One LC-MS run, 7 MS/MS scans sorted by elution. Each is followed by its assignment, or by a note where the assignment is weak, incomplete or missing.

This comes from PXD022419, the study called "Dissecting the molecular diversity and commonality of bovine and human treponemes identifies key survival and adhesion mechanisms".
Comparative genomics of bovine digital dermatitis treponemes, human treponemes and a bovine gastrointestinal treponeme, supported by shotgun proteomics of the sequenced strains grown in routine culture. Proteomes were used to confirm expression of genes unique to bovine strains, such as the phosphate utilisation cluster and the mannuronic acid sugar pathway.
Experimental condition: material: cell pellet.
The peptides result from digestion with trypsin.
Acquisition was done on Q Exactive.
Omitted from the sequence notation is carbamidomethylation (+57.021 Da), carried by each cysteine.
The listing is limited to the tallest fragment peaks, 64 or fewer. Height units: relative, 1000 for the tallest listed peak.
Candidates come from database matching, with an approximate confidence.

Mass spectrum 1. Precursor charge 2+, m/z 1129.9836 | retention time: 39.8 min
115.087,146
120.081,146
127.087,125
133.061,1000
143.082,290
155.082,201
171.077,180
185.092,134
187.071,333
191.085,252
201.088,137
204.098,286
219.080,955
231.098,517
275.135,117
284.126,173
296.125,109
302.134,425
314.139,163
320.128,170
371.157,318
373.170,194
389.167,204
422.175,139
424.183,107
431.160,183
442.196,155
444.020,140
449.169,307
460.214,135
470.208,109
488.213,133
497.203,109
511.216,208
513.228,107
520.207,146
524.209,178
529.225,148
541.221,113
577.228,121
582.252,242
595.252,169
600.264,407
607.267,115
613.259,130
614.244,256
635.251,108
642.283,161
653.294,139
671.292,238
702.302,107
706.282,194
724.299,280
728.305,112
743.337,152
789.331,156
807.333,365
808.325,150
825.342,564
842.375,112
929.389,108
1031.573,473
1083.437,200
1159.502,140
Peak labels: no assignments
Rank 1: unidentified
Measured neutral mass: 2257.953 Da

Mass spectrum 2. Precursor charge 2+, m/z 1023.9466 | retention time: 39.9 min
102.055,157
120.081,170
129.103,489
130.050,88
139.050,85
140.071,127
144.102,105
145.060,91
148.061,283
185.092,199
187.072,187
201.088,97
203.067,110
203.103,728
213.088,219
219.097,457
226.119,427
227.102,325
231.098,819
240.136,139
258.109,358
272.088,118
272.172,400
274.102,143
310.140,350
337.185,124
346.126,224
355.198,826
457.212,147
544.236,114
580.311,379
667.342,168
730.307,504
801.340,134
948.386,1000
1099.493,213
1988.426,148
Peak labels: 148.061: y1+ +E, 219.097: y2+ +A, 948.386: y9+, 231.098: b2+ +TE, 346.126: b3+ +D, 1099.493: b10+, 130.050: y1-H2O+, 201.088: y2-H2O+, 213.088: b2-H2O+, 203.103: a2+, 145.060: int(SG), 185.092: int(SP), 187.072: int(GE), 203.067: int(DS), 226.119: int(PQ), 227.102: int(PE), 258.109: int(GEA), 274.102: int(SGE), 310.140: int(PPD), 337.185: int(PEK-H2O), 355.198: int(PEK), 457.212: int(PPDF), 580.311: int(PEKPQ), 102.055: imm E, 120.081: imm F
Rank 1: TEDSSPEKPQPPDFSGEAE
Match confidence: good, 90%
Lower-ranked matches: none
Precursor error: +4.1 ppm
Explained intensity: 76%
Measured neutral mass: 2045.879 Da

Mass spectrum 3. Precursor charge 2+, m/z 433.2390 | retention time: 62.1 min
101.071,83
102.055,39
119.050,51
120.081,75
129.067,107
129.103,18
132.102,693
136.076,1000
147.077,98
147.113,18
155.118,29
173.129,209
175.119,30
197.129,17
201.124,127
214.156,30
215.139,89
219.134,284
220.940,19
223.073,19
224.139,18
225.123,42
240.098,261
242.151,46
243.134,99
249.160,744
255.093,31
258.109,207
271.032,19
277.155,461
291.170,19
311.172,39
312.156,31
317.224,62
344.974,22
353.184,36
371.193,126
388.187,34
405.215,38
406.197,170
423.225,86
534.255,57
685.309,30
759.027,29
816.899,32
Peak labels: 132.102: y1+ +L, 219.134: y2+ +S, 277.155: b2+ +YL, 406.197: b3+ +E, 534.255: b4+ +Q, 201.124: y2-H2O+, 388.187: b3-H2O+, 249.160: a2+, 214.156: int(QL-CO), 215.139: int(LE-CO), 225.123: int(LE-H2O), 240.098: int(EQ-H2O), 242.151: int(QL), 243.134: int(LE), 258.109: int(EQ), 353.184: int(LEQ-H2O), 371.193: int(LEQ), 101.071: imm Q, 102.055: imm E, 136.076: imm Y
Rank 1: YLEQLSL
Match confidence: fair, 75%
Lower-ranked matches: none
Measured neutral mass: 864.463 Da

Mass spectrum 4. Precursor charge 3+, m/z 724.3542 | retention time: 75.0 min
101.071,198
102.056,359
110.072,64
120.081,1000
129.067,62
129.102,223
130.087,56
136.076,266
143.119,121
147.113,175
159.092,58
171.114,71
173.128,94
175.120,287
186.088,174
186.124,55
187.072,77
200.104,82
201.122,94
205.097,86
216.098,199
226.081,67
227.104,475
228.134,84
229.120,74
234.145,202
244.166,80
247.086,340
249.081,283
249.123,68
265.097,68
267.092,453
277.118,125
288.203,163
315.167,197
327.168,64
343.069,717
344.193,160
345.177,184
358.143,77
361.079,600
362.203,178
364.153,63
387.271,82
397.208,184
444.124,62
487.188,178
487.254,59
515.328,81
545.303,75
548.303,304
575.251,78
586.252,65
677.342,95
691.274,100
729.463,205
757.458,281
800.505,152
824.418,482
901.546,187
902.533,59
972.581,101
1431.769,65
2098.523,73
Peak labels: no assignments
Rank 1: no confident match
Measured neutral mass: 2170.041 Da
Seems to contain ions of: LSGTVSQNVDAQATATLQVLR [z=3] - 175.120: y1+, 201.122: b2+, 288.203: y2+, 387.271: y3+, 515.328: y4+, 729.463: y6+, 901.546: y8+, 972.581: y9+

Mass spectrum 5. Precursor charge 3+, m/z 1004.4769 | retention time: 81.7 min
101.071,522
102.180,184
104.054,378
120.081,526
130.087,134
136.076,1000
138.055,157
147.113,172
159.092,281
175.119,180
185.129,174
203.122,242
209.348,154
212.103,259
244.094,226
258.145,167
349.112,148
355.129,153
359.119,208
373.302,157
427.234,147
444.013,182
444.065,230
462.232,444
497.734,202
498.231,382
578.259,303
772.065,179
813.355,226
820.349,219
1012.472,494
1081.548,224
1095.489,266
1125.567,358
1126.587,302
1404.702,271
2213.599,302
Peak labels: 147.113: y1+ +K, 462.232: y3+ +WE, 820.349: y6+ +DQD, 1095.489: y8+ +FQ, 185.129: b2+ +LA, 427.234: b4+ +QN, 1012.472: b10+, 1125.567: b11+ +L, 130.087: y1-NH3+, 258.145: y2-H2O+, 813.355: y13-NH3++, 212.103: int(NP), 244.094: int(QD), 359.119: int(DQD), 101.071: imm Q, 104.054: imm M, 120.081: imm F, 136.076: imm Y, 159.092: imm W
Rank 1: LAQNPNDSTALLMVGDIYFQDQDWEK
Match confidence: good, 90%
Lower-ranked matches: none
Precursor error: +2.3 ppm
Explained intensity: 61%
Measured neutral mass: 3010.409 Da

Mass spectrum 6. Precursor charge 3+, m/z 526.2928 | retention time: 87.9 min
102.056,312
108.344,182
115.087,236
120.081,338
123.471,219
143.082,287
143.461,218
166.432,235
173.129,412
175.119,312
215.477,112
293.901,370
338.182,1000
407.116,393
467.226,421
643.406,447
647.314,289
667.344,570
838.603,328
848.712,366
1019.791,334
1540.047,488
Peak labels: 175.119: y1+ +R, 338.182: y2+ +Y, 467.226: y3+ +E, 667.344: y5+ +SL, 143.082: b2+ +AA, 115.087: a2+, 102.056: imm E
Rank 1: AAELLGLLESLEYR
Match confidence: good, 90%
Lower-ranked matches: none
Precursor error: +3.6 ppm
Explained intensity: 40%
Measured neutral mass: 1575.857 Da

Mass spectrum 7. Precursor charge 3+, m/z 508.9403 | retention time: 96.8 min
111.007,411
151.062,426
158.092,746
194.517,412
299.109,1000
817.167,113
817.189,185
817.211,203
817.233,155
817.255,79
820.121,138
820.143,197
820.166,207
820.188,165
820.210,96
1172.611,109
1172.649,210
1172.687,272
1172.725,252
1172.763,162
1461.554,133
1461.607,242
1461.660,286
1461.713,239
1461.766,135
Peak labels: no assignments
Rank 1: no peptide assigned
Measured neutral mass: 1523.799 Da